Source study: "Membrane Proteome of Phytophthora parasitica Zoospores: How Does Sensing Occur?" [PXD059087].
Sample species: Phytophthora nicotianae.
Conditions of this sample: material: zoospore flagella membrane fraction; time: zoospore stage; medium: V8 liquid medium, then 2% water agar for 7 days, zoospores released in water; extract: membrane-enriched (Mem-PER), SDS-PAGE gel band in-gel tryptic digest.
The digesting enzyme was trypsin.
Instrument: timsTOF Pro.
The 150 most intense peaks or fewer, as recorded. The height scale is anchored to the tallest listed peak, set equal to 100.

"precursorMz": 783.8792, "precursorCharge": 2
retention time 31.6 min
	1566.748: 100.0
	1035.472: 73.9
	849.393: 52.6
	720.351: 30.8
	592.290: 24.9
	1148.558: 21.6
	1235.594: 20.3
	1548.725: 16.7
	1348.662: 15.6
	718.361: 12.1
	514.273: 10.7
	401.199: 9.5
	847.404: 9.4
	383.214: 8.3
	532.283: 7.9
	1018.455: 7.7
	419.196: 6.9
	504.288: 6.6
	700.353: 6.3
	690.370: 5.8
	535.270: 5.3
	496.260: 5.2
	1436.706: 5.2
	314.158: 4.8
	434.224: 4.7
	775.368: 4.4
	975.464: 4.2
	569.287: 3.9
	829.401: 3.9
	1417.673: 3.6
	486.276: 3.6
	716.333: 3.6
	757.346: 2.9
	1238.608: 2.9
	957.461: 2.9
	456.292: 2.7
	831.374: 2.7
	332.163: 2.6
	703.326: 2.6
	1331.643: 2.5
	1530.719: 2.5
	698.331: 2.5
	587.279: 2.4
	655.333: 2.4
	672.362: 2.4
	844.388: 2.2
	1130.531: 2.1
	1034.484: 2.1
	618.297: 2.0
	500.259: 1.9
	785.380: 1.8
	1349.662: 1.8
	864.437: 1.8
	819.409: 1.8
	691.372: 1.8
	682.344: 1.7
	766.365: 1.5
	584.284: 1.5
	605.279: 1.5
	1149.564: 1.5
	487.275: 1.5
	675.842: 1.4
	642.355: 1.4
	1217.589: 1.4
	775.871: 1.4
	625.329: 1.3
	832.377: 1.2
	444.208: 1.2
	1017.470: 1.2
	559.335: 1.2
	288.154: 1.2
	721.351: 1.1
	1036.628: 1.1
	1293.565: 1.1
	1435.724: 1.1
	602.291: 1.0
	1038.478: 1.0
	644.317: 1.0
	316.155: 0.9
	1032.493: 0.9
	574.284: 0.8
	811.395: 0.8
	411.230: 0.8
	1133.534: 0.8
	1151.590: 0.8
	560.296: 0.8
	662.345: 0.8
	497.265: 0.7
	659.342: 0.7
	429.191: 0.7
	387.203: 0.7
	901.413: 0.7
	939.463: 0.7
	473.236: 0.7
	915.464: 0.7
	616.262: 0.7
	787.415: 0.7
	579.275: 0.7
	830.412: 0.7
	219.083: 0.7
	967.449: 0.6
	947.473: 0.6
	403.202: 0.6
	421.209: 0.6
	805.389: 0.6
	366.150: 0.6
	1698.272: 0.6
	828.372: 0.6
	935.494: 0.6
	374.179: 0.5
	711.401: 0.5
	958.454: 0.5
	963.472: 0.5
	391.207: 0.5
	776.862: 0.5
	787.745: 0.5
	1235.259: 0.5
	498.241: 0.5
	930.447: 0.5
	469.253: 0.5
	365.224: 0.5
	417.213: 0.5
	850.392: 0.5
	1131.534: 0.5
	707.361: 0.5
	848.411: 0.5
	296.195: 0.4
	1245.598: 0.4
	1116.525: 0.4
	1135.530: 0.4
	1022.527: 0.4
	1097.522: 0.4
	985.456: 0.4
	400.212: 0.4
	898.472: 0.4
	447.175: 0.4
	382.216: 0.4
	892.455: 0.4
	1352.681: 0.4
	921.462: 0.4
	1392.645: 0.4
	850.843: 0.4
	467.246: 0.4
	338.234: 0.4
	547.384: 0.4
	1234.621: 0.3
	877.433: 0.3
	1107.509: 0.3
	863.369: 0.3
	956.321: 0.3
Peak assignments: 434.224 y3 +C(cam)VR, 535.270 y4 +T, 592.290 y5 +G, 720.351 y6 +Q, 849.393 y7 +Q(deam), 1035.472 y8 +W, 1148.558 y9 +L, 1235.594 y10 +S, 618.297 y10^2, 1348.662 y11 +L, 1435.724 y12 +S, 219.083 b2 +MS, 332.163 b3 +L, 419.196 b4 +S, 532.283 b5 +L, 718.361 b6 +W, 847.404 b7 +Q(deam), 975.464 b8 +Q, 1032.493 b9 +G, 1133.534 b10 +T, 1293.565 b11 +C(cam), 1392.645 b12 +V, 574.284 y5-18, 703.326 y6-17, 831.374 y7-18, 1017.470 y8-18, 1018.455 y8-17, 1130.531 y9-18, 1217.589 y10-18, 1331.643 y11-17, 314.158 b3-18, 514.273 b5-18, 700.353 b6-18, 829.401 b7-18, 957.461 b8-18, 504.288 a5, 690.370 a6, 819.409 a7, 947.473 a8, 775.368 p-17^2, 1566.748 p, 288.154 internal SLS, 387.203 internal SLW, 691.372 a6 iso1, 721.351 y6 iso1, 775.871 p-17^2 iso1, 830.412 b7-18 iso1, 832.377 y7-18 iso1, 848.411 b7 iso1, 850.392 y7 iso1, 1131.534 y9-18 iso1, 1149.564 y9 iso1, 1349.662 y11 iso1
Top hit: MSLSLWQ(deam)QGTC(cam)VR
Est. probability: 99%
Modifications: deamidation on Q7 and carbamidomethylation on C11
Calculated mass: 1565.7330 Da
Share of listed intensity explained: 77%
Cleavages seen: 12 of 12
Measured neutral mass: 1565.744 Da
Order not shown by the fragments: none